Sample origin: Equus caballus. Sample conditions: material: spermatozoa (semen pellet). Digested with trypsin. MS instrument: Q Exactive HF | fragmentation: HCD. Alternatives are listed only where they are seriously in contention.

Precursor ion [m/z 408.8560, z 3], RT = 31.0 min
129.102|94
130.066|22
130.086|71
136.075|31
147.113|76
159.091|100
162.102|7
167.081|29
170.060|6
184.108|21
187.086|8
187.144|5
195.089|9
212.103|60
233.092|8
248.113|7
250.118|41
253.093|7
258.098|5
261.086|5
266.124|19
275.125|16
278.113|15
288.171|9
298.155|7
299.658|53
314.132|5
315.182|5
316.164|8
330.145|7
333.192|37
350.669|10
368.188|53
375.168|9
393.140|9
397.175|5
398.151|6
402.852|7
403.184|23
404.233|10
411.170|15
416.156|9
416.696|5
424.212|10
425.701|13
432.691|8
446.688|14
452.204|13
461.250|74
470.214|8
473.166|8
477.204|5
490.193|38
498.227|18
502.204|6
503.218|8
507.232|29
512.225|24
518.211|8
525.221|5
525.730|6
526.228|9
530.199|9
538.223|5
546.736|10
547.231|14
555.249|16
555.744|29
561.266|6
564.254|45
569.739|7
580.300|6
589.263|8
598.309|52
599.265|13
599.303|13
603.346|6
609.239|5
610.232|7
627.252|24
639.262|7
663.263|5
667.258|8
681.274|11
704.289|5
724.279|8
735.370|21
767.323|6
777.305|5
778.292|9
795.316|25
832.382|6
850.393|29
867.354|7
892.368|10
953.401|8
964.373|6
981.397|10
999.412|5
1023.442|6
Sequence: PNYDHHGAWK
How sure: 99%
Molecular formula: C56H73N17O15; Backbone bonds with an ion: 9 of 9; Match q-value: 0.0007
Labelled peaks:
y1	147.113
y2	333.192
y3	404.233
y4	461.250
y5	598.309
y5 2+	299.658
y6	735.370
y6 2+	368.188
y7	850.393
y7 2+	425.701
y8 2+	507.232
y9 2+	564.254
b2	212.103
b3	375.168
b4	490.193
b5	627.252
b5 2+	314.132
b7 2+	411.170
b8	892.368
b8 2+	446.688
y1-H2O	129.102
y1-NH3	130.086
y2-H2O	315.182
y2-NH3	316.164
y7-H2O	832.382
y7-H2O 2+	416.696
y8-H2O 2+	498.227
y9-H2O 2+	555.249
y9-NH3 2+	555.744
b4-NH3	473.166
b5-H2O	609.239
a2	184.108
precursor-H2O 3+	402.852
precursor-NH3 3+	403.184
int HG	195.089
int NY-CO	250.118
int DH	253.093
int HGA	266.124
int HH	275.125
int NY	278.113
int NYD	393.140
int YDH	416.156
int HGAW	452.204
int NYDH	530.199
immonium Y	136.075
immonium W	159.091